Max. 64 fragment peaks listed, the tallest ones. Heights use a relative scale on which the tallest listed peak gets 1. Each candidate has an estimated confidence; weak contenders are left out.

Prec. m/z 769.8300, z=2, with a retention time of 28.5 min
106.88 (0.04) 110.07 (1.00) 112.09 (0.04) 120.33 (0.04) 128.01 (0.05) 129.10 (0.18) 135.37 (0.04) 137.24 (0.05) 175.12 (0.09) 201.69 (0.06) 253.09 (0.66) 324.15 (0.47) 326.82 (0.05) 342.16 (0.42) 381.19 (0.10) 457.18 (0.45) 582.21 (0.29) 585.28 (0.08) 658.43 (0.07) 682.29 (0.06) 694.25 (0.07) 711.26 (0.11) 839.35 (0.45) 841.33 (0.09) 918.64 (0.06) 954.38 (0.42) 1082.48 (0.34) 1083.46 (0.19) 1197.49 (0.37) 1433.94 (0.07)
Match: GFHDKDKEC(cam)SC(cam)R (0.99)
Mods: carbamidomethylation on C9 and carbamidomethylation on C11
Formula: C61H95N21O22S2
Calculated mass: 1537.6402 Da
Matched intensity: 84%
Protein match: Extracellular sulfatase Sulf-1 (SULF1, Q8IWU6)
Protein positions: 496-507
Organism: Homo sapiens
Precursor neutral mass: 1537.645 Da
Residues whose order the peaks leave open: G1-H3, C9-C11
Marked peaks:
- imm(H), 110.07
- imm(R-NH3), 112.09
- y1, 175.12
- int. HD, 253.09
- b3-H2O, 324.15
- b3, 342.16
- int. HDK, 381.19
- b4, 457.18
- y4, 582.21
- b5, 585.28
- b6-H2O, 682.29
- y5, 711.26
- y6, 839.35
- y7, 954.38
- y8, 1082.48
- y9, 1197.49

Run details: The sample analysed here came from Homo sapiens. The sample: material: eutopic endometrial stromal cells; clinical group: control (no endometriosis); method: SILAC spike-in standard, Q Exactive LC-MS/MS. Digest: trypsin. Fragmentation used: HCD.